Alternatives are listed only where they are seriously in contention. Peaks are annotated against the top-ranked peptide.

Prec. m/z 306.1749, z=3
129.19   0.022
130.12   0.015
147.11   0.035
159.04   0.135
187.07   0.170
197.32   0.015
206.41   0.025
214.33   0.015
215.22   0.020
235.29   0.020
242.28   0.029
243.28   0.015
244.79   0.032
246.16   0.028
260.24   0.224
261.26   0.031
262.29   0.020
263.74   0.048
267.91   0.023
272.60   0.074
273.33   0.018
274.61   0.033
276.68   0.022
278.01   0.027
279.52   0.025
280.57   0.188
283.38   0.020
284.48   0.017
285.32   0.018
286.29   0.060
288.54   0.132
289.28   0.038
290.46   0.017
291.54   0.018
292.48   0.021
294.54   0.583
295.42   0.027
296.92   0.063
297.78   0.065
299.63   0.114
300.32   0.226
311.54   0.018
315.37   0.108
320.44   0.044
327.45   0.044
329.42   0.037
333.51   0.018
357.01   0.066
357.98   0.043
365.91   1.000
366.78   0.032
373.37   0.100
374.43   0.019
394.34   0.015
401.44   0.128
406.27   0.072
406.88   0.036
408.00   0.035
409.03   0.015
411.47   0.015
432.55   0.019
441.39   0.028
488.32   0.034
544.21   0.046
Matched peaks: 147.11 [y1]; 159.04 [a2]; 187.07 [b2]; 260.24 [y2]; 365.91 [y6^2]; 373.37 [y3]; 374.43 [y3 iso1]; 401.44 [y7^2]; 488.32 [y4]; 544.21 [b5]
Peptide matches:
* DANKDLLK	very likely
* KMIM(+15.99)HIK	long shot
The fragments do not clearly separate these candidates.
Formula: C39H69N11O14
Monoisotopic mass: 915.5025 Da
Intensity explained: 40%
Bonds covered: 6 of 7
Precursor neutral mass: 915.503 Da
Order not shown by the fragments: N3-K4

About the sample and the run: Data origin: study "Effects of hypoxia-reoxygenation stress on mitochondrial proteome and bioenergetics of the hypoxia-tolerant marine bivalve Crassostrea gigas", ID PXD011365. The sample was sourced from Magallana gigas. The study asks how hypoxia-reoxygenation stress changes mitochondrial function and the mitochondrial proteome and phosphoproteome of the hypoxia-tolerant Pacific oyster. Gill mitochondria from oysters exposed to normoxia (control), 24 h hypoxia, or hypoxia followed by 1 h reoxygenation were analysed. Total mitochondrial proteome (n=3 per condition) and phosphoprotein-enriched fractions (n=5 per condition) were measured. Conditions of this sample: material: gill mitochondria; extract: phosphoprotein-enriched mitochondrial proteins. Protease for the digest: trypsin. The fragment scans are low resolution (about ±0.5 m/z).